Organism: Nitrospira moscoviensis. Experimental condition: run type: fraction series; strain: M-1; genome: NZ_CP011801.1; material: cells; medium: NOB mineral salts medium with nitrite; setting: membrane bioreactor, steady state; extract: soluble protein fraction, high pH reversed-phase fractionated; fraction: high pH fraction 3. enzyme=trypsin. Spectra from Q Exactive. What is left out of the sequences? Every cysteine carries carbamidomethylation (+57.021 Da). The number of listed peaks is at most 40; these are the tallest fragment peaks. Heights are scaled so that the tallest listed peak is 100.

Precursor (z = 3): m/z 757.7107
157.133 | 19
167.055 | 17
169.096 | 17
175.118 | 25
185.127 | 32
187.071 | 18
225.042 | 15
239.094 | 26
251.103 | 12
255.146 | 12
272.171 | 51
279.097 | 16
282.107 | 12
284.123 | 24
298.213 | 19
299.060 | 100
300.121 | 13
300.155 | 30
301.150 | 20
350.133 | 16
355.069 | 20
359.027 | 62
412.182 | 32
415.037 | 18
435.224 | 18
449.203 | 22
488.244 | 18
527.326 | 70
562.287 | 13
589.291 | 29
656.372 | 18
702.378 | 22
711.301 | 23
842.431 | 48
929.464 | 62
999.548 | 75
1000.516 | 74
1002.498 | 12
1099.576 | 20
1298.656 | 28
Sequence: ALLASEVGCDGVVASGEEPAAIR
Confidence in the match: 90%
Formula: C95H159N27O35S | Theoretical neutral mass: 2270.1213 Da | Precursor error: -4.8 ppm | Explained intensity: 33% | Bond coverage: 9 of 22 | Species: Nitrospira moscoviensis | Observed mass: 2270.110 Da | Residues the ladder does not order: A1-L2, A4-V12, G16-E17, P19-I22
Marked peaks:
157.133: a2
175.118: y1
185.127: b2
298.213: b3
527.326: y5
656.372: y6
842.431: y8
929.464: y9
1000.516: y10
1099.576: y11
Further peaks fit a co-eluting peptide: IADYVPADQPSDPSLLTSEPR (3+, m/z 757.71): y2 272.171, b3 300.155, y4 488.244, b5 562.287, y5 589.291, y6 702.378, y9 999.548, y12 1298.656